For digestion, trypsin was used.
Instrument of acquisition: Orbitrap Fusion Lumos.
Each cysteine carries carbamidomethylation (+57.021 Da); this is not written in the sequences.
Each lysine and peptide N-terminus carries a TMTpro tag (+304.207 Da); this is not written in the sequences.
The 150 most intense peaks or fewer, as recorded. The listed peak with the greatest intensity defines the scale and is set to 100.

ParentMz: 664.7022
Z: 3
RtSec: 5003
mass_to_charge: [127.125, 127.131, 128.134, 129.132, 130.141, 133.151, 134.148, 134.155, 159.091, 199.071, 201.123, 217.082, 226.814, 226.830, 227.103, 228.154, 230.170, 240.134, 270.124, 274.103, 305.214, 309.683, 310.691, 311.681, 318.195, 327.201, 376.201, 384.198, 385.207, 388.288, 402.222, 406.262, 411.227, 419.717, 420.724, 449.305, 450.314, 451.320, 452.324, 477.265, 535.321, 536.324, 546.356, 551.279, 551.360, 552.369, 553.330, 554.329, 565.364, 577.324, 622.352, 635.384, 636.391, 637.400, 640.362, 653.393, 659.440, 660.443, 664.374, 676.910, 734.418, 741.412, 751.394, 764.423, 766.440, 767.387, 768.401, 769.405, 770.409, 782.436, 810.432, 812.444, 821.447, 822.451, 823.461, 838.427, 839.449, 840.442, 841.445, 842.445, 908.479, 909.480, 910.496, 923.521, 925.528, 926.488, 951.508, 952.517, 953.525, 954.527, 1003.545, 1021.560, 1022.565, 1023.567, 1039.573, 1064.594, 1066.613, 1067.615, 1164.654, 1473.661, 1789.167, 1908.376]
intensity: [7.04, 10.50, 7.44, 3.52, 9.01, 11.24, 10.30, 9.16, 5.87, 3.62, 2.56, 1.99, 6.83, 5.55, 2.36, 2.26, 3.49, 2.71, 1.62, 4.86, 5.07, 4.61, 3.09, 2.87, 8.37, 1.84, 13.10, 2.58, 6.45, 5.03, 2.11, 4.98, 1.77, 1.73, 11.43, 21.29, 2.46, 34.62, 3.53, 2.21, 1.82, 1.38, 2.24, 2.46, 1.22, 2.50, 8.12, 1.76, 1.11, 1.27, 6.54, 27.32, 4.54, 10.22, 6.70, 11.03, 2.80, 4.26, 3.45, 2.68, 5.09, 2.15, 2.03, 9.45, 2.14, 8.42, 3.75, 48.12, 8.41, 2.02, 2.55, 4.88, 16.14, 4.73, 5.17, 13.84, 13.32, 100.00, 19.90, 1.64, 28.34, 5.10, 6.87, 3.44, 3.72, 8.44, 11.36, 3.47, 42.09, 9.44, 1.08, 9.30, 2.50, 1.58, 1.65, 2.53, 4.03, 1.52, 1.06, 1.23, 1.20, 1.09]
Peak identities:
- y1, 451.320
- y2, 653.393
- y2++, 327.201
- y3, 782.436
- y5, 926.488
- y6, 1039.573
- b1, 406.262
- b2, 553.330
- b3, 640.362
- b4, 769.405
- b5, 840.442
- b6, 953.525
- b7, 1066.613
- y2-H2O, 635.384
- y3-H2O, 764.423
- y4-H2O, 821.447
- y4-H2O++, 411.227
- y5-H2O, 908.479
- y6-H2O, 1021.560
- b2-H2O, 535.321
- b3-H2O, 622.352
- b4-H2O, 751.394
- a4, 741.412
- a5, 812.444
- a6, 925.528
- int(SE-H2O), 199.071
- int(IS), 201.123
- int(SE), 217.082
- int(SGE), 274.103
- immonium W, 159.091
- whole tag, 305.214
- reporter ion, 127.125
- reporter ion, 127.131
- reporter ion, 128.134
- reporter ion, 129.132
- reporter ion, 130.141
- reporter ion, 133.151
- reporter ion, 134.148
- reporter ion, 134.155
- y1 isotope, 452.324
- b2 isotope, 554.329
- y2-H2O isotope, 636.391
- b4 isotope, 770.409
- y4-H2O isotope, 822.451
- b5 isotope, 841.445
- b5 2nd isotope, 842.445
- y5-H2O isotope, 909.480
- b6 isotope, 954.527
- y6-H2O isotope, 1022.565
- y6-H2O 2nd isotope, 1023.567
- b7 isotope, 1067.615
Top candidate: TFSEAIISGEW(ox)K
ID confidence: favoured
Measured neutral mass: 1991.085 Da